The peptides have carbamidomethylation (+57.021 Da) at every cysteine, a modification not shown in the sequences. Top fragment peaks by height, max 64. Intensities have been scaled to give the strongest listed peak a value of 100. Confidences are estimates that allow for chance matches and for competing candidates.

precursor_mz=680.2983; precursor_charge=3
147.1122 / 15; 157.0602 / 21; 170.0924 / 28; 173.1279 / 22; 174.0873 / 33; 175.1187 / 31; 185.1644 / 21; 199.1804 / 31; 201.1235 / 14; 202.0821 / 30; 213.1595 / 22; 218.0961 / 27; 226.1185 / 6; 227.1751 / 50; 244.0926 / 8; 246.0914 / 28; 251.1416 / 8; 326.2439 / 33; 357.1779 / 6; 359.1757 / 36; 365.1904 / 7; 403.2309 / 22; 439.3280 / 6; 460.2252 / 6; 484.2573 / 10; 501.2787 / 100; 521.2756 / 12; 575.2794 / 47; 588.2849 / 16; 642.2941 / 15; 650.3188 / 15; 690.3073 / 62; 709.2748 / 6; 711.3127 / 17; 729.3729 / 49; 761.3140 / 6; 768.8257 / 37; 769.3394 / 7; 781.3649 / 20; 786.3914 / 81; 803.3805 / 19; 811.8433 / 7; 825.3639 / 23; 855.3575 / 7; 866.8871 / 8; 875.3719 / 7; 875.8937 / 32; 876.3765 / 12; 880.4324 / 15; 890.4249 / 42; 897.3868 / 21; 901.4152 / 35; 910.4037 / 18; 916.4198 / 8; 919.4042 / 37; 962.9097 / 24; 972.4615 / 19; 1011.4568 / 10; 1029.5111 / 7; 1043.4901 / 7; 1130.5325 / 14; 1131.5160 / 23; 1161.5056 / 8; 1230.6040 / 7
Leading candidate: NSSTIDALSTMVMEGSMVK and a calcium ion in place of two protons (+37.947 Da), position not fixed by the fragments
How sure: strong
Precursor neutral mass: 2037.873 Da
Annotation: 147.11 [y1] | 174.09 [a2] | 202.08 [b2] | 521.28 [y5] | 650.32 [y6] | 768.83 [y14 2+] | 781.36 [y7] | 825.36 [y15 2+] | 866.89 [y16-H2O 2+] | 875.89 [y16 2+] | 880.43 [y8] | 910.40 [y17-H2O 2+] | 919.40 [y17 2+] | 962.91 [y18 2+] | 1011.46 [y9]

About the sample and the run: Species in the dataset: Escherichia coli and Bacillus subtilis subsp. subtilis 6051-HGW. Experimental condition: strain: ATCC 6051; material: cells; medium: Bacillus minimal medium with glucose; treatment: glucose-2-13C labeling; dose: 0% 13C2 glucose (natural abundance). Digested with trypsin. Measured on Q Exactive Plus (HCD).